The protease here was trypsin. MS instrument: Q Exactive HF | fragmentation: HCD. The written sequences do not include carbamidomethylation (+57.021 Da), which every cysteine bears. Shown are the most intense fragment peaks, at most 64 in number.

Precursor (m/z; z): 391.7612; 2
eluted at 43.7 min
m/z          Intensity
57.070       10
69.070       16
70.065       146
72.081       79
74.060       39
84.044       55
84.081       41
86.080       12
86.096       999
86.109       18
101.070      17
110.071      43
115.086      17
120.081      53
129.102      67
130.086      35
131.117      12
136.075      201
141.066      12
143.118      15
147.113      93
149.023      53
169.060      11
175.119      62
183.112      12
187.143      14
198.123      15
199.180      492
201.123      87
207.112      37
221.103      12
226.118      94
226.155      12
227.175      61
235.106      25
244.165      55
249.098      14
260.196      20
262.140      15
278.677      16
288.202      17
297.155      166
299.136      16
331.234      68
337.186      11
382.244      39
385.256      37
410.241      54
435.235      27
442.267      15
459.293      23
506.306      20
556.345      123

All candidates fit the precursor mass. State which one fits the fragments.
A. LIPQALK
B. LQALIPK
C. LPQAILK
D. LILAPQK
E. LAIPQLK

Result: A, LIPQALK. A count of matched b and y ions gives 7 for A, 2 for B, 3 for C, 4 for D and 2 for E.

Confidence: 95%
Annotation:
imm. P: 70.07
imm. Q-NH3: 84.04
imm. K-NH3: 84.08
imm. L/I: 86.10
imm. Q: 101.07
y(1)-H2O: 129.10
y(1)-NH3: 130.09
y(1): 147.11
internal PQ-CO: 198.12
a(2): 199.18
internal PQ: 226.12
b(2): 227.18
y(2): 260.20
y(5)(2+): 278.68
internal PQA: 297.16
y(3): 331.23
internal IPQA: 410.24
y(4)-NH3: 442.27
y(4): 459.29
y(5): 556.35